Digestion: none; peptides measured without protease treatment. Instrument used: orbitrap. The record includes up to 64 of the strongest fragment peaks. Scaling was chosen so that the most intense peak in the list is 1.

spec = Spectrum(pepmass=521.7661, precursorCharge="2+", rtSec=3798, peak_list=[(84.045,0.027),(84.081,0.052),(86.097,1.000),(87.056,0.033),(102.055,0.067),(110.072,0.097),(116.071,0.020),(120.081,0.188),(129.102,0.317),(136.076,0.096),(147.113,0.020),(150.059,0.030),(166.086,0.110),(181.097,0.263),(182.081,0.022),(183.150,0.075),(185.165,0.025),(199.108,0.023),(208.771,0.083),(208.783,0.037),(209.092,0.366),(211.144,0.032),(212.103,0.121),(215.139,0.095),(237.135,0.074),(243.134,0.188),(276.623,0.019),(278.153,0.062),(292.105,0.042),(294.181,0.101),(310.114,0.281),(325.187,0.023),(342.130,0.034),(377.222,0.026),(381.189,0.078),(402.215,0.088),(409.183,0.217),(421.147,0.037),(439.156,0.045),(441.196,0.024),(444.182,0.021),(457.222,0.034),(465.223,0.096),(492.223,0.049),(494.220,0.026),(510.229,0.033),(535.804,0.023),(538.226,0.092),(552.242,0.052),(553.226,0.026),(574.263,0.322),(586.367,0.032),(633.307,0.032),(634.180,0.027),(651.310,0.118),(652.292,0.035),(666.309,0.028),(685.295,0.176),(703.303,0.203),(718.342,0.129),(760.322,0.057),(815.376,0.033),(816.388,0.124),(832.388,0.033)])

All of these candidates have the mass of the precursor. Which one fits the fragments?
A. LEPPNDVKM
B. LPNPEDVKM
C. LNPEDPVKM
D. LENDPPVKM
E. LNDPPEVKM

LPNPEDVKM, listed as B. Number of matched b and y ions: 6 for A, 9 for B, 7 for C, 6 for D and 5 for E.

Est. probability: 99%
Peak assignments:
mz,ion
86.097,Imm-L/I
718.342,y6
465.223,y8²⁺
183.150,a2
102.055,Imm-E
278.153,y2
84.081,Imm-K-NH3
652.292,internal PNPEDV
342.130,internal PED
832.388,y7
87.056,Imm-N
211.144,b2
150.059,y1
666.309,b6
84.045,Imm-E-H2O
553.226,internal PNPED
377.222,y3
441.196,internal PEDV
325.187,b3